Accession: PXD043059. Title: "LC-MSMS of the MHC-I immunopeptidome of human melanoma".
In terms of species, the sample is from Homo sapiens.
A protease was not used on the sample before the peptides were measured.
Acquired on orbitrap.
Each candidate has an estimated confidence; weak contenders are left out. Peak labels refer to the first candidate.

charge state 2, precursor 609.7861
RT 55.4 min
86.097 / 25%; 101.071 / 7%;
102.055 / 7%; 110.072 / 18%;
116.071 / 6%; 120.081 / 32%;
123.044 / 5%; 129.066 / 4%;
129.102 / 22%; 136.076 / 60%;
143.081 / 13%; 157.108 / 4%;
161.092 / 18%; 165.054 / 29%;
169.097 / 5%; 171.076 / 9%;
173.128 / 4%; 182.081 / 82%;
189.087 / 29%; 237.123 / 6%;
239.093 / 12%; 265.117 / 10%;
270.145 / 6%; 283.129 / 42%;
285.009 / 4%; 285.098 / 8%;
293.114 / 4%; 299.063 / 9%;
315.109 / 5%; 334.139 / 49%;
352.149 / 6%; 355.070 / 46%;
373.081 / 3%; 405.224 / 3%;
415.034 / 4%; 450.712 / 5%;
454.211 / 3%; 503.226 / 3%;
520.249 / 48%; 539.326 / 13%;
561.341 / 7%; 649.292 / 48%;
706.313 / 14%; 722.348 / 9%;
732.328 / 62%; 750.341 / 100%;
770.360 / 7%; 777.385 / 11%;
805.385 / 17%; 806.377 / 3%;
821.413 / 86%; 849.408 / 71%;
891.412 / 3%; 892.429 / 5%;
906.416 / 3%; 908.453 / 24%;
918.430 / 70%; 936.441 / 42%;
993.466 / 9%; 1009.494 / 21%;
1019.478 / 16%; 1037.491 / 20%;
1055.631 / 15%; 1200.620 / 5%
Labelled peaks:
mz,ion
182.081,y(1)+
283.129,y(2)+
405.224,b(3)+
520.249,b(4)+
649.292,b(5)+
750.341,b(6)+
849.408,b(7)+
936.441,b(8)+
1037.491,b(9)+
265.117,y(2)-H2O+
352.149,y(3)-H2O+
503.226,b(4)-NH3+
732.328,b(6)-H2O+
918.430,b(8)-H2O+
1019.478,b(9)-H2O+
722.348,a(6)+
821.413,a(7)+
908.453,a(8)+
1009.494,a(9)+
161.092,int ST-CO
171.076,int ST-H2O
189.087,int ST
102.055,imm(E)
120.081,imm(F)
136.076,imm(Y)
Hits:
1) RTFDETVSTY (99%)
Monoisotopic mass: 1217.5564 Da
Precursor mass error: +1.0 ppm
Intensity explained: 69%
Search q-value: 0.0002
Protein match: Targeting protein for Xklp2 (TPX2, Q9ULW0)
Stretches of unproven order: R1-F3